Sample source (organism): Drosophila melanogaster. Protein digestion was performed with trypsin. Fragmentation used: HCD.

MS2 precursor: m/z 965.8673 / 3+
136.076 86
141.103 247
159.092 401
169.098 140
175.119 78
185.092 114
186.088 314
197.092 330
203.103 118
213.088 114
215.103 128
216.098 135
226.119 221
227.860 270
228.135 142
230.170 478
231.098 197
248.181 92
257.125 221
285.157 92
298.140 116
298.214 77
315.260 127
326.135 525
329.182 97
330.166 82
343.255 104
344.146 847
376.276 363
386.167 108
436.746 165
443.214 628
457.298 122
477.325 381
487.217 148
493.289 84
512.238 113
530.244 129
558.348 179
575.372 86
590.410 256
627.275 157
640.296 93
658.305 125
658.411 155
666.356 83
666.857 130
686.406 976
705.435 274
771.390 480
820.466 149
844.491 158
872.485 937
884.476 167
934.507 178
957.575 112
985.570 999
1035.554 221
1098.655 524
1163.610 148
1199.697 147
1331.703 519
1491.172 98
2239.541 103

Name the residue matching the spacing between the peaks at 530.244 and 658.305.
The interval measures 128.061 and matches glutamine (Q), residue mass 128.059.

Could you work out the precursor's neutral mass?
The calculation (m/z − 1.00728) × 3 returns 2894.580 Da.

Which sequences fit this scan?
(+42.01)-ATEVSQLLLAVVQGIPAGATNDDLTK(+229.16)
How sure: 99%

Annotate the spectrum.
[(197.092, "b2-H2O"), (215.103, "b2"), (226.119, "PAG internal"), (230.170, "tag ion"), (285.157, "VQG internal"), (298.214, "LLA internal"), (326.135, "b3-H2O"), (329.182, "SQL internal"), (330.166, "TEV internal"), (344.146, "b3"), (376.276, "y1"), (443.214, "b4"), (477.325, "y2"), (512.238, "b5-H2O"), (530.244, "b5"), (590.410, "y3"), (640.296, "b6-H2O"), (658.305, "b6"), (666.356, "y11²⁺"), (666.857, "y11²⁺ isotope"), (705.435, "y4"), (771.390, "b7"), (820.466, "y5"), (884.476, "b8"), (934.507, "y6"), (1035.554, "y7"), (1163.610, "y9"), (1331.703, "y11")]

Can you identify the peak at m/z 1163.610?
The peak at m/z 1163.610 belongs to y9, i.e. the last 9 residues (GATNDDLTK), charge 1+.